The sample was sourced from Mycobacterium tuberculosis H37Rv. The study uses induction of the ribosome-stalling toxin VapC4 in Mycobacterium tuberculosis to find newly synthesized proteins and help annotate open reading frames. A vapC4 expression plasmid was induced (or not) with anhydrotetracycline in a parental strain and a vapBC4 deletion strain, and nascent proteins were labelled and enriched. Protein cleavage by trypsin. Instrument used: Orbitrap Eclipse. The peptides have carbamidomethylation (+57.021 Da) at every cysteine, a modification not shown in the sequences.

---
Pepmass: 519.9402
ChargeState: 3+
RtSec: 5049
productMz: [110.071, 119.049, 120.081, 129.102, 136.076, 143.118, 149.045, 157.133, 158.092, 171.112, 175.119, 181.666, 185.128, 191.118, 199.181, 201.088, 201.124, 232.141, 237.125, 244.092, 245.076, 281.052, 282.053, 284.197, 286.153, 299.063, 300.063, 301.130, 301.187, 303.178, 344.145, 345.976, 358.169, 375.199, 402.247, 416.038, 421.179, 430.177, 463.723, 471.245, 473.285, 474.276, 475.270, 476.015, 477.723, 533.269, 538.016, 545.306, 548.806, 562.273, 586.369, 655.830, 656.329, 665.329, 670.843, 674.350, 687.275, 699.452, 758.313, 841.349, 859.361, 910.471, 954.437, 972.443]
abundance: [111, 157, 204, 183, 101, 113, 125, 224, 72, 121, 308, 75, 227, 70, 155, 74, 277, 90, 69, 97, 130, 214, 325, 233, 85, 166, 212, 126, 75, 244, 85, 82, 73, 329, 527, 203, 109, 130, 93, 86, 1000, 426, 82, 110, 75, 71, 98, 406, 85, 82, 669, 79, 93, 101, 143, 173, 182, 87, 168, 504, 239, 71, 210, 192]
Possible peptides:
1. YHEQEATIIAVAGR (almost certain, 99%)
Mods: none; Calculated monoisotopic mass: 1556.7947 Da; Precursor error: +2.6 ppm; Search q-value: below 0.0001; Species: Mycobacterium tuberculosis; Stretches of unproven order: Y1-H2, Q4-E5
What each peak is:
110.071: immonium H
136.076: immonium Y
143.118: int(AV-CO)
157.133: int(IA-CO)
158.092: y1-NH3
171.112: int(AV)
175.119: y1
185.128: int(IA)
201.088: int(EA)
232.141: y2
284.197: int(IAV)
286.153: y3-NH3
301.130: b2
303.178: y3
344.145: b5++
402.247: y4
421.179: b7-H2O++
430.177: b3
473.285: y5
477.723: b8-H2O++
586.369: y6
687.275: b5
699.452: y7
758.313: b6
841.349: b7-H2O
859.361: b7
954.437: b8-H2O
972.443: b8